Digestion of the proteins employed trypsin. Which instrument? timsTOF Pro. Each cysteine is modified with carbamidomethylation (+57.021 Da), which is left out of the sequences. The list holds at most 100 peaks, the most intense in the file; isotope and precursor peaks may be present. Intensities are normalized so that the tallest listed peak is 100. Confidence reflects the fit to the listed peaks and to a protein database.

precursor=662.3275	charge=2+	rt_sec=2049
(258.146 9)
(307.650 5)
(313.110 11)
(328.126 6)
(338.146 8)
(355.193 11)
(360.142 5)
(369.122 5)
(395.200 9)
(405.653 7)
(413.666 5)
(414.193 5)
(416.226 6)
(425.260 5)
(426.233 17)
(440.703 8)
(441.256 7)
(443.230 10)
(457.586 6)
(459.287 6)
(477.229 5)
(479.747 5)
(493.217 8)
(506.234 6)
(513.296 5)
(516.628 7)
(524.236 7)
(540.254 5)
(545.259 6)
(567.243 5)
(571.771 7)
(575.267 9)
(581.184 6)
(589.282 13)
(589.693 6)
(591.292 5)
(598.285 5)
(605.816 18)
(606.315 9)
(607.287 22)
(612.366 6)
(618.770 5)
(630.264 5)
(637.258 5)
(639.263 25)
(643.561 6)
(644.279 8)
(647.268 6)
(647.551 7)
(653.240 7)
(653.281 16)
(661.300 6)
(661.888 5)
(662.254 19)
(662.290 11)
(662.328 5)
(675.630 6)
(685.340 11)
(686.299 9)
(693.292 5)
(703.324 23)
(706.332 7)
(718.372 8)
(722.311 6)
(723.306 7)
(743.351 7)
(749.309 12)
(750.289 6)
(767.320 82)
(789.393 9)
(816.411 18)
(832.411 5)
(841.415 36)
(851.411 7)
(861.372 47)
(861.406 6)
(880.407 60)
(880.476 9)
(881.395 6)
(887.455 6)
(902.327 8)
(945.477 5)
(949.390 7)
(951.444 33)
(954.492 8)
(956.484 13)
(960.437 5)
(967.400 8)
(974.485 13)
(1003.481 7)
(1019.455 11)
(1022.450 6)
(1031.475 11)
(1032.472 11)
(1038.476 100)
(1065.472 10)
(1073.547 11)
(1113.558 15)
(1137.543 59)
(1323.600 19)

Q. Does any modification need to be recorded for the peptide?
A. Yes, the peptide bears oxidation on M10.

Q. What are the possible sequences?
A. SVVSAIQDEM(+15.99)TK
Reliability: very high, 99%

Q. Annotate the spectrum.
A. 395.200 = y3; 524.236 = y4; 639.263 = y5; 767.320 = y6; 880.407 = y7; 440.703 = y7 2+; 951.444 = y8; 1038.476 = y9; 1137.543 = y10; 575.267 = y5-CH4SO; 703.324 = y6-CH4SO; 749.309 = y6-H2O; 750.289 = y6-NH3; 816.411 = y7-CH4SO; 1073.547 = y10-CH4SO; 355.193 = b4-H2O; 426.233 = b5-H2O; 662.328 = precursor 2+; 258.146 = int VSA

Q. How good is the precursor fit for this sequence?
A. The m/z calculates to 662.3267, so the error is +1.3 ppm.